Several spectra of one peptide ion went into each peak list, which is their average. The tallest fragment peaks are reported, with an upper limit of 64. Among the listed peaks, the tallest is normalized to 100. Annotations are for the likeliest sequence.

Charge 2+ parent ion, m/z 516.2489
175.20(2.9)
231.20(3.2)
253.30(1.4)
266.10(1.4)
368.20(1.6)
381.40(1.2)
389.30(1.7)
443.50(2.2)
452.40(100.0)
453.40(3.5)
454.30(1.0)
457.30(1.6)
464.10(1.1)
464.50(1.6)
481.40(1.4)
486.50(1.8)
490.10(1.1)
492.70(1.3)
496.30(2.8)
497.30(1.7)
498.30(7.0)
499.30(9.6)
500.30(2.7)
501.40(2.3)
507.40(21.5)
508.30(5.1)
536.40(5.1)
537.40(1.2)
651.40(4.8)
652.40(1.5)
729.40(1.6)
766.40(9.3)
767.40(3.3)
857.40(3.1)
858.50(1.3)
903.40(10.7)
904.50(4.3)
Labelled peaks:
175.20,y1
389.30,y3
536.40,y4
651.40,y5
766.40,y6
903.40,y7
452.40,y7++
496.30,b4
857.40,b7
507.40,parent-H2O++
537.40,y4 isotope
652.40,y5 isotope
767.40,y6 isotope
858.50,b7 isotope
904.50,y7 isotope
Top hit: KHDDFVDR, confident, 99%
PTMs: none
Elemental formula: C44H66N14O15
Calculated mass: 1030.4832 Da
Bonds covered: 6 of 7
Protein: Serine/threonine kinase YeaG (yeaG, P0ACY3)

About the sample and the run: Sample: Escherichia coli. Fragmented by CID. Fragment masses are of low resolution, good to about 0.5 m/z.